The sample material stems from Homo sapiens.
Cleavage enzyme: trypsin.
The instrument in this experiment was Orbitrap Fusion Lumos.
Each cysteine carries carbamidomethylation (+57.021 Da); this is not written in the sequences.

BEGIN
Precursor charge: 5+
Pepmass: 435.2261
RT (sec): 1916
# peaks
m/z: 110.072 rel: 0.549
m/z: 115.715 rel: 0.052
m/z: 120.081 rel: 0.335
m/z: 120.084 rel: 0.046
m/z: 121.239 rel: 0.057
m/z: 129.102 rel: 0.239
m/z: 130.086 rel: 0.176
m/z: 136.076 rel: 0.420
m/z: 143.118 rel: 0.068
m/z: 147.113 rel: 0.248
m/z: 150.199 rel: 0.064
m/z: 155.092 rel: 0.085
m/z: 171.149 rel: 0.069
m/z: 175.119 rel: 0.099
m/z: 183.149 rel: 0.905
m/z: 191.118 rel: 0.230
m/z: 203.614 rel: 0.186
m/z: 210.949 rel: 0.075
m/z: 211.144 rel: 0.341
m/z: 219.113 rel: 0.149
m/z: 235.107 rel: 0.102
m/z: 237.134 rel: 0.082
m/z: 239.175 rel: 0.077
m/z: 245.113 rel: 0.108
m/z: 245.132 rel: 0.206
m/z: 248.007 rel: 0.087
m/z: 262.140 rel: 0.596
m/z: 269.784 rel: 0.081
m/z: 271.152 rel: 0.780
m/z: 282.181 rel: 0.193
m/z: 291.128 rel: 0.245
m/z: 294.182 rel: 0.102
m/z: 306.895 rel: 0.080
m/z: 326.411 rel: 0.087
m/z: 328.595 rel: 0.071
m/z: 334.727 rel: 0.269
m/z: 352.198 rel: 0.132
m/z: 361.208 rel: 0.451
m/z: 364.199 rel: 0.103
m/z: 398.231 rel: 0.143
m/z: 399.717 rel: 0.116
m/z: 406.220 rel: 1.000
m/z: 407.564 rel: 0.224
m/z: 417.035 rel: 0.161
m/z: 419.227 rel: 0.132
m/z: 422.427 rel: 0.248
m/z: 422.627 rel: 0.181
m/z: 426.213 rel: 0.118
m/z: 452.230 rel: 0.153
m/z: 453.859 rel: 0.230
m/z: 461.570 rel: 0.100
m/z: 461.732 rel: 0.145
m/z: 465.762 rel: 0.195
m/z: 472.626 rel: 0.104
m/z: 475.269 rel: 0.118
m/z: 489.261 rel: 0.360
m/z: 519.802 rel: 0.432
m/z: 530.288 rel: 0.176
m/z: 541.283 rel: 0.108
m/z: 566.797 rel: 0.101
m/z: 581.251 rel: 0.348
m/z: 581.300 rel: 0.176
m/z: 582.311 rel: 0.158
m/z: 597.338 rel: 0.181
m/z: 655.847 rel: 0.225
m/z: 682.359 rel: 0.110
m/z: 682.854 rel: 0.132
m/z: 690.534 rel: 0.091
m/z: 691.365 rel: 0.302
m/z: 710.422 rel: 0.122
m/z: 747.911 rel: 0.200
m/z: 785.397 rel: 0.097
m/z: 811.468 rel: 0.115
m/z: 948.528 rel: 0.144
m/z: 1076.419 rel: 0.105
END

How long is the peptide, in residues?
The peptide is 18 residues long.

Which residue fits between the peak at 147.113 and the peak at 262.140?
The residue matching the gap of 115.027 is aspartate (D), residue mass 115.027.

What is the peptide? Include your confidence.
RNYM[+15.9949]PLAFSQHTIHVVDK (99%)

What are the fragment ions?
H immonium (110.072); F immonium (120.081); y1-H2O (129.102); y1-NH3 (130.086); Y immonium (136.076); y1 (147.113); int. PL-CO (183.149); int. AF-CO (191.118); int. PL (211.144); int. AF (219.113); int. FS (235.107); int. HV (237.134); y2-NH3 (245.113); y2 (262.140); b2 (271.152); int. PLA (282.181); b4++ (291.128); int. HTI (352.198); y3 (361.208); a3 (406.220); int. LAFS (419.227); prec-CH4SO^5 (422.427); prec-CH4SO^5 M+1 (422.627); y8-H2O++ (465.762); int. HTIH (489.261); y9-NH3++ (530.288); b4 (581.251); y10++ (582.311); y5 (597.338); y11++ (655.847); y12-H2O++ (682.359); y12-NH3++ (682.854); y12++ (691.365); y6 (710.422); y13++ (747.911); y7 (811.468); y8 (948.528)

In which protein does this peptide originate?
Isoform 3 of Dynactin subunit 4 (DCTN4, Q9UJW0-3), residues 171 to 188.

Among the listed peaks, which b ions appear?
b2 and b4.